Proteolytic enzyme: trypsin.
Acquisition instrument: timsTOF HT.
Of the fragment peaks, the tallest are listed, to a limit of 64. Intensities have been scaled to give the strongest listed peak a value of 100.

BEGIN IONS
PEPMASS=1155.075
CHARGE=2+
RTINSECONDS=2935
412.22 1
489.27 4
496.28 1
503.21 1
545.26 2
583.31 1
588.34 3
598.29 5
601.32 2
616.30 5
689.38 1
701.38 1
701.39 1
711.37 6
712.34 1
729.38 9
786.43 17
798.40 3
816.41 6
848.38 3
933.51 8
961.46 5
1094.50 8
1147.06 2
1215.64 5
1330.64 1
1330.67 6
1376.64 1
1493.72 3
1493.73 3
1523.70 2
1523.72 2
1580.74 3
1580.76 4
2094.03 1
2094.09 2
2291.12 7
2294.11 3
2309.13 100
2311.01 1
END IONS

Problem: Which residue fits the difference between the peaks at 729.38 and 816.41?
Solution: A difference of 87.03 is observed; it matches serine (S), residue mass 87.03.

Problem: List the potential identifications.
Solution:
- SQTIDALSYN[+0.9840]PANFPTVNVEK (prob. 99%)

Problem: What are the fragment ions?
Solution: 489.27 y4, 588.34 y5, 689.38 y6, 786.43 y7, 933.51 y8, 1215.64 y11, 1330.67 y12, 1493.73 y13, 1580.76 y14, 2094.03 y19, 545.26 b5, 616.30 b6, 729.38 b7, 816.41 b8, 1094.50 b10, 1376.64 b13, 1523.70 b14, 412.22 b4-H2O, 598.29 b6-H2O, 711.37 b7-H2O, 712.34 b7-NH3, 798.40 b8-H2O, 961.46 b9-H2O, 2309.13 prec

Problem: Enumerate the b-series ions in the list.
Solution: b5, b6, b7, b8, b10, b13 and b14.

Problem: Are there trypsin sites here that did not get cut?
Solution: Zero.

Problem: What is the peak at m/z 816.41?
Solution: The ion at m/z 816.41 is b8, corresponding to the first 8 residues (SQTIDALS), charge 1+.

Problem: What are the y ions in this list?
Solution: y4, y5, y6, y7, y8, y11, y12, y13, y14 and y19.